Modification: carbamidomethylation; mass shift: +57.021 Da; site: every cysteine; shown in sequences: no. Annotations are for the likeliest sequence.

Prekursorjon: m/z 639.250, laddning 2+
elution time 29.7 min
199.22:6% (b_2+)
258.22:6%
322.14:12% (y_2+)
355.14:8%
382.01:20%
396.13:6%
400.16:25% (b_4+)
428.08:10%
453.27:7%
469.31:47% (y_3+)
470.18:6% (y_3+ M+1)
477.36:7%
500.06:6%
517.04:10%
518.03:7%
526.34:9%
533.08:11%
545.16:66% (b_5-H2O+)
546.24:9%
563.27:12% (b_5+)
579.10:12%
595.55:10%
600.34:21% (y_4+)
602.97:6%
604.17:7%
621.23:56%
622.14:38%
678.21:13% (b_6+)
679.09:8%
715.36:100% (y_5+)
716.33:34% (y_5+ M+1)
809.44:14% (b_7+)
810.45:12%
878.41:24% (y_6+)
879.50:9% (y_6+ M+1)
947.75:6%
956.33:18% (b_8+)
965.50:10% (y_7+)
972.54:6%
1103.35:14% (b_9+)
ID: (-17.03)-QSNSYDMFM(+15.99)R
Assignment confidence: near certain, 98%
Runners-up: none
Intensity explained: 61% | Backbone bonds with an ion: 8 of 9

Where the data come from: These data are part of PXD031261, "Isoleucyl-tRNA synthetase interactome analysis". Sample source (organism): Homo sapiens. Cleaved with trypsin. Peptides were fragmented with CID and the spectra were recorded on Orbitrap Fusion Lumos. Fragment masses are of low resolution, good to about 0.5 m/z.